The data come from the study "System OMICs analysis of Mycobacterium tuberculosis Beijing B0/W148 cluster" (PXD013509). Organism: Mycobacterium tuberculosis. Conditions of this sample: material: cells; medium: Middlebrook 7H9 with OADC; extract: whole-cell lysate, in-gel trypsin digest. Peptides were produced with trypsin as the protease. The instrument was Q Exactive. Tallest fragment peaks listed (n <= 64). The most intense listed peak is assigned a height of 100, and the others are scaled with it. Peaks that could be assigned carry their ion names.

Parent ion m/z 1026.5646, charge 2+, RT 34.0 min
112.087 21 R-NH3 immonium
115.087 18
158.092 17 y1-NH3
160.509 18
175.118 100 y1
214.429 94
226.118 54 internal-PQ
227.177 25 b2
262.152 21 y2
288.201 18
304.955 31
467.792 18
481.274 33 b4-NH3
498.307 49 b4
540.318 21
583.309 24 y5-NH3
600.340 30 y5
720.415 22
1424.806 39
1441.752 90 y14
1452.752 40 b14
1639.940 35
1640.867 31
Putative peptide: LLDRLPQATGASTQPQLSR
Estimated confidence: very likely
Elemental formula: C87H150N28O29 | Error: +1.1 ppm | Intensity explained: 59% | Bond coverage: 6 of 18 | Protein's organism: Mycobacterium tuberculosis | Measured neutral mass: 2051.115 Da | Stretches of unproven order: D3-R4, P6-Q14, P15-L17